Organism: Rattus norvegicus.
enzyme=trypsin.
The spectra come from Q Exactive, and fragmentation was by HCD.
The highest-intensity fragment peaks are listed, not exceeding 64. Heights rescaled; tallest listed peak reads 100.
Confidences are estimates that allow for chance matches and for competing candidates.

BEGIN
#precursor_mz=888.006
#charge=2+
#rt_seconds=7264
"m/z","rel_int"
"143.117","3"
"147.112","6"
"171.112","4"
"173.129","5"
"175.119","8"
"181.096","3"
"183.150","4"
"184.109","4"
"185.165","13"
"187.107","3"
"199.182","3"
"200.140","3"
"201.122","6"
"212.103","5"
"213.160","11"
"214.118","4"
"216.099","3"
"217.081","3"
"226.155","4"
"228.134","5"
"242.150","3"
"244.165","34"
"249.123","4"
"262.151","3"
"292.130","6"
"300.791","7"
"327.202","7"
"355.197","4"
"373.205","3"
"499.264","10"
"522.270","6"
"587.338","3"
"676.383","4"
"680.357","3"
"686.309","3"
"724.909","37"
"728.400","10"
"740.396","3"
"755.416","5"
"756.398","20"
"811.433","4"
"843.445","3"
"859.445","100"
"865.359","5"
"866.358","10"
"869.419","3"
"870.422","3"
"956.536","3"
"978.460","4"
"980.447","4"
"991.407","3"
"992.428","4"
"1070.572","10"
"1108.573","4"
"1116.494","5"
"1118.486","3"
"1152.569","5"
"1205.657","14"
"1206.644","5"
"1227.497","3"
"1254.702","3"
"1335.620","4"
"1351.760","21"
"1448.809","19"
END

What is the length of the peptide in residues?
16 residues in total.

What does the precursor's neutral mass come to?
With 1.00728 as the proton mass, (m/z − 1.00728) × 2 = 1773.997 Da.

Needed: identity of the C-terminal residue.
It is lysine (K).

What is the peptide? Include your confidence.
LVNPPALNQLQTLEPK
Estimated confidence: confident, 99%
Close rivals: none in contention

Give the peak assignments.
{"y1": 147.11, "a2": 185.17, "b2": 213.16, "y2-H2O": 226.16, "y2": 244.17, "b3": 327.20, "y3-H2O": 355.20, "y3": 373.21, "y5": 587.34, "y12++": 676.38, "y13++": 724.91, "y8": 956.54, "y9": 1070.57, "y11": 1254.70, "y12": 1351.76, "y13": 1448.81}

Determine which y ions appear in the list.
y1, y2, y3, y5, y8, y9, y11, y12 and y13.

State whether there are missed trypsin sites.
There are none.

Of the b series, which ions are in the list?
b2 and b3.

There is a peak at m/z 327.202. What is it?
You are looking at b3 at m/z 327.202, which corresponds to the first 3 residues (LVN), charge 1+.